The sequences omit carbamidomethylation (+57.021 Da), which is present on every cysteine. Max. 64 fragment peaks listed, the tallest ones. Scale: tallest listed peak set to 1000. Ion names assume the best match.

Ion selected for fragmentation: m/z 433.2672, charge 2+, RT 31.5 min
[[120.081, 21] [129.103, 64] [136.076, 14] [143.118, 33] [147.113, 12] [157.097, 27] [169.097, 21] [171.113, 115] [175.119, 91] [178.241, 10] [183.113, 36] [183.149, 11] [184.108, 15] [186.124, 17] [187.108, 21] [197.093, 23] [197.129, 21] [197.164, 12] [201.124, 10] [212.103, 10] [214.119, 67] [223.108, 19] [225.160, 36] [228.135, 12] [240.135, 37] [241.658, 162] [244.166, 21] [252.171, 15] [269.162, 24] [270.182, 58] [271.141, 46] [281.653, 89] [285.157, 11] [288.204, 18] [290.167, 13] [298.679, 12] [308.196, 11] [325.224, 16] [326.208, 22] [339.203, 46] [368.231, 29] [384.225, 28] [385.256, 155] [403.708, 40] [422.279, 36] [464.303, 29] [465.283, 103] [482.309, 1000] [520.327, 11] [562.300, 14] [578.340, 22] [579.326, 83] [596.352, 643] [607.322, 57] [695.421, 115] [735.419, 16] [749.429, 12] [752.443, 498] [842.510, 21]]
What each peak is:
175.119 → y1+
288.204 → y2+
385.256 → y3+
482.309 → y4+
241.658 → y4++
596.352 → y5+
298.679 → y5++
695.421 → y6+
752.443 → y7+
171.113 → b2+
270.182 → b3+
384.225 → b4+
368.231 → y3-NH3+
465.283 → y4-NH3+
579.326 → y5-NH3+
290.167 → y5-NH3++
735.419 → y7-NH3+
252.171 → b3-H2O+
143.118 → a2+
129.103 → internal GV-CO
157.097 → internal GV
184.108 → internal NP-CO
186.124 → internal VN-CO
212.103 → internal NP
214.119 → internal VN
271.141 → internal GVN
308.196 → internal PPI
Sequence: LGVNPPIR
P(correct): 99%
Mods: none | Bond coverage: 7 of 7 | Measured neutral mass: 864.520 Da | Order taken from the database: none

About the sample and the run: The sample comes from Moorella thermoacetica ATCC 39073. The sample: strain: ATCC 39073. Proteolytic enzyme: trypsin. Recorded with HCD fragmentation (instrument: Orbitrap Fusion Lumos).